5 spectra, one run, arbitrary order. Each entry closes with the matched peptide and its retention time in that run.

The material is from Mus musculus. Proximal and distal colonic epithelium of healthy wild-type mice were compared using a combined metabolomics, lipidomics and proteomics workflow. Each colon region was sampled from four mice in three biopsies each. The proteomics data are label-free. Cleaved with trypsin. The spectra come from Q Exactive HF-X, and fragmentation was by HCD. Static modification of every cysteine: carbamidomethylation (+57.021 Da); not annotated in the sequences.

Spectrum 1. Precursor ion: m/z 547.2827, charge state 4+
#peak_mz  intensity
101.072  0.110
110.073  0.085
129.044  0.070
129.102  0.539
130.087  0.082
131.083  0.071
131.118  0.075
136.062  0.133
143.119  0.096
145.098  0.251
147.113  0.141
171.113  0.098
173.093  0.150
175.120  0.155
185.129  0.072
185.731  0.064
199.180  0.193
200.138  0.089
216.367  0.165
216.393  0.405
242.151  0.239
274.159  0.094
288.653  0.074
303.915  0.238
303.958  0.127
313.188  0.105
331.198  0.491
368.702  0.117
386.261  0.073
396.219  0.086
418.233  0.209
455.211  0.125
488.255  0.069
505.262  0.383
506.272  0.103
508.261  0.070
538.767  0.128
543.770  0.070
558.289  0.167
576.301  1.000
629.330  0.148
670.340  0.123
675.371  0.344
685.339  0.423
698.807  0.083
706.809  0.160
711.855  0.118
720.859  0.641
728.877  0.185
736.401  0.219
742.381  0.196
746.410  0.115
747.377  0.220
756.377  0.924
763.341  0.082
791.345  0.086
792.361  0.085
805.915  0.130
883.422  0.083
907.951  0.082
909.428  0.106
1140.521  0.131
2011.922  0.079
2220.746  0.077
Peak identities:
147.113	y1
331.198	y3
418.233	y4
505.262	y5
576.301	y6
288.653	y6++
675.371	y7
746.410	y8
728.877	y15++
907.951	y19++
173.093	b2
558.289	b6
629.330	b7
685.339	b14++
720.859	b15++
756.377	b16++
805.915	b17++
129.102	y1-H2O
130.087	y1-NH3
313.188	y3-H2O
711.855	b15-H2O++
747.377	b16-H2O++
145.098	a2
143.119	internal AV-CO
171.113	internal AV
242.151	internal AAV
Assignment: TAAKGEATAERPGEAAVASSPSK
Assignment confidence: 0.99
Runners-up: n/a
Elution time: 31.5 minutes

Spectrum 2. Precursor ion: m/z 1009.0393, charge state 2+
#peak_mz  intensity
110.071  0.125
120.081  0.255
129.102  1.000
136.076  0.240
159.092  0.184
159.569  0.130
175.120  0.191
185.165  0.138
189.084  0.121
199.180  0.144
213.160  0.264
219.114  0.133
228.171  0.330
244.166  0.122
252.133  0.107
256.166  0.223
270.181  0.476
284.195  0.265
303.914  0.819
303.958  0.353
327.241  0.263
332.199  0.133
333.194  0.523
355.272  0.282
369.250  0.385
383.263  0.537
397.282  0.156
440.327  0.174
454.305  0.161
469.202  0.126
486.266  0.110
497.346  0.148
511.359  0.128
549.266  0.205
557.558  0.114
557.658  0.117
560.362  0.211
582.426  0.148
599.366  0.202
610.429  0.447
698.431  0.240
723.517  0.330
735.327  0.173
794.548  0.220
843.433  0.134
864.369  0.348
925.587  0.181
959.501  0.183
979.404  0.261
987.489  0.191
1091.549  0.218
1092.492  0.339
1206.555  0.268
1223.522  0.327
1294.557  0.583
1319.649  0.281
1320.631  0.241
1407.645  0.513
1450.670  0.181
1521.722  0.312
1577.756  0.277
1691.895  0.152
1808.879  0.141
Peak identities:
333.194	y2
549.266	y4
735.327	y6
864.369	y7
979.404	y8
1092.492	y9
1223.522	y10
1294.557	y11
1407.645	y12
1577.756	y14
959.501	y17++
228.171	b2
327.241	b3
440.327	b4
497.346	b5
610.429	b6
723.517	b7
794.548	b8
925.587	b9
129.102	y1-H2O
270.181	internal VLG
284.195	internal LGI
383.263	internal VLGI
397.282	internal LGIL
159.092	immonium W
Assignment: VKVLGILAMIDEGETDWK
Assignment confidence: 0.99
Runners-up: n/a
Elution time: 114.1 minutes

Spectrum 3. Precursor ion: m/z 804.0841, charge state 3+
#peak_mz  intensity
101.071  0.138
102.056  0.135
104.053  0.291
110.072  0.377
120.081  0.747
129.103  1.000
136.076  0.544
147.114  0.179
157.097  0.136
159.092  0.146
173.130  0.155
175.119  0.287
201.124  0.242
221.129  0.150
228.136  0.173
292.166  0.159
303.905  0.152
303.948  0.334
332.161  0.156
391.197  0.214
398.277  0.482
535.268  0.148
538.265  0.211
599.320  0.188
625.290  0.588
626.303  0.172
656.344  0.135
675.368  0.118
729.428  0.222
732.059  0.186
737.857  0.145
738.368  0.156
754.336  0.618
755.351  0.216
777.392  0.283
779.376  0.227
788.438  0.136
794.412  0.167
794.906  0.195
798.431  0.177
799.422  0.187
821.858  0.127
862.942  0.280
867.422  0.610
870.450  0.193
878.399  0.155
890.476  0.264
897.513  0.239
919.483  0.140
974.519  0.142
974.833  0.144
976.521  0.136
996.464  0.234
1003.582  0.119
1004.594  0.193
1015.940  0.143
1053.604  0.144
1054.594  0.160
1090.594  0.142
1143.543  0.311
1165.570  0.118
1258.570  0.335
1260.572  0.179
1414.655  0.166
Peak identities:
175.119	y1
391.197	y3
538.265	y4
625.290	y5
754.336	y6
867.422	y7
996.464	y8
1143.543	y9
1258.570	y10
1414.655	y12
398.277	b4
729.428	b7
897.513	b9
1053.604	b11
228.136	internal AVG
332.161	internal PFS
599.320	internal PFSPAV
102.056	immonium E
120.081	immonium F
Assignment: KVAVPFSPAVGVDFELESFSER
Assignment confidence: 0.99
Runners-up: n/a
Elution time: 106.0 minutes

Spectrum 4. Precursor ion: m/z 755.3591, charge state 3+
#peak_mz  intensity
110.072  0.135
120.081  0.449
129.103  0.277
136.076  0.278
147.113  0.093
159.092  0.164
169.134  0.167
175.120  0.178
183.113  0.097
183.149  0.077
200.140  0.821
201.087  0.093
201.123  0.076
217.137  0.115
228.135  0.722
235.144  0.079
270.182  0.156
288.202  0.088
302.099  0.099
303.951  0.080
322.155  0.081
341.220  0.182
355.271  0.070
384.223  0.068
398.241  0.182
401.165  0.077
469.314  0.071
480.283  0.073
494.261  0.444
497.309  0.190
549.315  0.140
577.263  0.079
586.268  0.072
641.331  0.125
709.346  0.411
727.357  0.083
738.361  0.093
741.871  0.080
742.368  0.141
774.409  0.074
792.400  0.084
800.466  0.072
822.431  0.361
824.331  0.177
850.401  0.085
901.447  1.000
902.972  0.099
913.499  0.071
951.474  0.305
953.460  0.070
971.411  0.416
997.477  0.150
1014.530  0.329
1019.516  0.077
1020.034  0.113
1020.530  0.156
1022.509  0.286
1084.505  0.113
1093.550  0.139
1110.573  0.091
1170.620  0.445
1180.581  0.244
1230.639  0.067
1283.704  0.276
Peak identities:
175.120	y1
288.202	y2
549.315	y4
709.346	y5
822.431	y6
951.474	y7
1022.509	y8
1093.550	y9
1180.581	y10
971.411	b9
1084.505	b10
586.268	b11++
577.263	b11-H2O++
302.099	internal DAD
120.081	immonium F
136.076	immonium Y
Assignment: KYDADSSGFISAAELCNFLR
Assignment confidence: 0.99
Runners-up: n/a
Further peaks fit a co-eluting peptide: NIIGVIPYFPYSK/2 at m/z 755.92, with y1 147.113, b2 228.135, b3 341.220, b4 398.241, y4 494.261, b5 497.309, y5 641.331, y7 901.447, y8 1014.530, y10 1170.620, y11 1283.704
Elution time: 105.3 minutes

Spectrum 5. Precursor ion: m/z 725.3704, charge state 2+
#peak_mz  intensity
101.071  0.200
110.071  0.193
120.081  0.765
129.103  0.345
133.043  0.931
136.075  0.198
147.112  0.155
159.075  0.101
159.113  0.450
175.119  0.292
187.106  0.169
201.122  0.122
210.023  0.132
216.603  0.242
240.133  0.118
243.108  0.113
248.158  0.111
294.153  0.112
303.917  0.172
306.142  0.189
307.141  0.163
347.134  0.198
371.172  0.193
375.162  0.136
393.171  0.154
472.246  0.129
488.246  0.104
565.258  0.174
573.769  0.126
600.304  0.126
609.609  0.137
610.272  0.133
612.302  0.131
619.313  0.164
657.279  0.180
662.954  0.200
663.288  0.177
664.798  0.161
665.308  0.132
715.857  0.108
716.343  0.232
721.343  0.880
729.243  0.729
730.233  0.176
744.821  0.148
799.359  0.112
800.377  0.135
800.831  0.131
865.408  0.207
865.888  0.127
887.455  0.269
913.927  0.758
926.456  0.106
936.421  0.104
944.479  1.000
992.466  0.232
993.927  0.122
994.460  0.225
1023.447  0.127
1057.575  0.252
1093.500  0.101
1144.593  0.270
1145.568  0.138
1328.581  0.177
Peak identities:
147.112	y1
248.158	y2
472.246	y4
600.304	y5
887.455	y8
944.479	y9
1057.575	y10
1144.593	y11
159.075	b2
306.142	b3
393.171	b4
129.103	y1-H2O
926.456	y9-H2O
375.162	b4-H2O
488.246	b5-H2O
101.071	immonium Q
110.071	immonium H
120.081	immonium F
Assignment: TGFSLGSTVQSHTK
Assignment confidence: 0.99
Runners-up: n/a
Elution time: 55.0 minutes